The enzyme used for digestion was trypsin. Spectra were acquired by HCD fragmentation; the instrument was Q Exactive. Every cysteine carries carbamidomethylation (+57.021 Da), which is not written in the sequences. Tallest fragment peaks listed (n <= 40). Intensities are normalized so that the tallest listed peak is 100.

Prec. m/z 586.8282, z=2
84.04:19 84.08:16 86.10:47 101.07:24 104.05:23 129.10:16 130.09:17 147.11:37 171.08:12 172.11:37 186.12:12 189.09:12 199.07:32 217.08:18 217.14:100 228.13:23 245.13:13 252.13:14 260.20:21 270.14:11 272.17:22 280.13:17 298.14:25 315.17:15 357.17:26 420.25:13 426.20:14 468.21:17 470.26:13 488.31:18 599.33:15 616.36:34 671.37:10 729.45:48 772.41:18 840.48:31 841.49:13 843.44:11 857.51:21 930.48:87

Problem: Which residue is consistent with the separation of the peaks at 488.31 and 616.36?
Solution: Difference 128.05, in line with glutamine (Q) (residue mass 128.06).

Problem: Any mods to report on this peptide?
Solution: No, there is none to report.

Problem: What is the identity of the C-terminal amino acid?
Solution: It is lysine (K).

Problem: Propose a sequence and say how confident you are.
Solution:
#1 ESVQIQDIIK: 99%

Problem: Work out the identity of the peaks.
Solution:
  84.04 imm. E-H2O
  84.08 imm. K-NH3
  86.10 imm. L/I
  101.07 imm. Q
  129.10 y1-H2O+
  130.09 y1-NH3+
  147.11 y1+
  189.09 a2+
  199.07 b2-H2O+
  217.08 b2+
  228.13 int. VQ
  260.20 y2+
  298.14 b3-H2O+
  315.17 int. SVQ
  420.25 y7-H2O++
  426.20 b4-H2O+
  470.26 int. IQDI
  488.31 y4+
  599.33 y5-NH3+
  616.36 y5+
  729.45 y6+
  840.48 y7-NH3+
  857.51 y7+

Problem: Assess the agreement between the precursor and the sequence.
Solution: Referenced to the computed m/z of 586.8297, the error is -2.6 ppm.